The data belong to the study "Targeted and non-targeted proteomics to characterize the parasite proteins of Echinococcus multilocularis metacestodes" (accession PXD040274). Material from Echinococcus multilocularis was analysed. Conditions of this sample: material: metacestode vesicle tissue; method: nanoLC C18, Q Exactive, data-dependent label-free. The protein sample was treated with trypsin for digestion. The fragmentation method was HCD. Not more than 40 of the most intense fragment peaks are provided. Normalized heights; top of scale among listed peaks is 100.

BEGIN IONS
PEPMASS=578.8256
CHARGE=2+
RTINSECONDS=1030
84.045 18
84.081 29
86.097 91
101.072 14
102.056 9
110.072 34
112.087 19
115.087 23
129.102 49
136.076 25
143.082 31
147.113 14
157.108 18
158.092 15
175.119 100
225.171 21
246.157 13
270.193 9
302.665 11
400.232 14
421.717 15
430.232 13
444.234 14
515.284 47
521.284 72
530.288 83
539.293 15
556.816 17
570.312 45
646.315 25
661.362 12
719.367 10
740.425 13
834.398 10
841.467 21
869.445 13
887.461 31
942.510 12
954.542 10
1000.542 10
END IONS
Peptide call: RLPETGNTLR, probability 0.99
Modified residues: none; Error: +0.5 ppm; Backbone bonds with an ion: 5 of 9; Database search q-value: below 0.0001; Neutral mass: 1155.637 Da
Annotation: 84.045 (immonium E-H2O), 86.097 (immonium L/I), 102.056 (immonium E), 112.087 (immonium R-NH3), 157.108 (y1-H2O), 158.092 (y1-NH3), 175.119 (y1), 270.193 (b2), 444.234 (y8 2+), 570.312 (prec-NH3 2+), 661.362 (y6), 869.445 (b8), 887.461 (y8), 1000.542 (y9)